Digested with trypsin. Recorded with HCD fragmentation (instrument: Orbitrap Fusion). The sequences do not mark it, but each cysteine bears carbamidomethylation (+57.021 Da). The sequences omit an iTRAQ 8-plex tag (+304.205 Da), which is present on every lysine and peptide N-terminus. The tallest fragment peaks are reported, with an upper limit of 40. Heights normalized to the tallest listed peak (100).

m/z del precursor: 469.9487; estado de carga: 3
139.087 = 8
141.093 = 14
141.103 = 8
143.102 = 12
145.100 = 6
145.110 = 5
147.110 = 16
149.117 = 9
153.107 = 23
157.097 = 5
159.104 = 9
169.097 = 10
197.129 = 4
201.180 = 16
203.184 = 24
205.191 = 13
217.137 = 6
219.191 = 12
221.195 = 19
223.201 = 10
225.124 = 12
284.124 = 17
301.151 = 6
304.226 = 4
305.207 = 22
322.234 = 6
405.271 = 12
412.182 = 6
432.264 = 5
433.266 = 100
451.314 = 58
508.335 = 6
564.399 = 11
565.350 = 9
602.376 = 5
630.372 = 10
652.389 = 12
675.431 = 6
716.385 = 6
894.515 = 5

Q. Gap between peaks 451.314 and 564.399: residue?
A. They sit 113.085 apart, and that matches leucine or isoleucine (L/I) (residue mass 113.084).

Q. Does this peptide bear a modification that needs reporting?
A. The answer is no.

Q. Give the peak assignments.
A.
284.124	internal-PAD
405.271	a1
412.182	internal-PADQ
433.266	b1
451.314	y1
564.399	y2
675.431	y3-NH3
716.385	b4

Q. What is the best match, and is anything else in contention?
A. QPADQLK
Reliability: near certain

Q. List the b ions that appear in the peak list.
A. b1 and b4.

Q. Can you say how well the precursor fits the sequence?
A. Calculation gives m/z 469.9520, hence an error of -7.1 ppm.

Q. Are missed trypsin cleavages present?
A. It has none.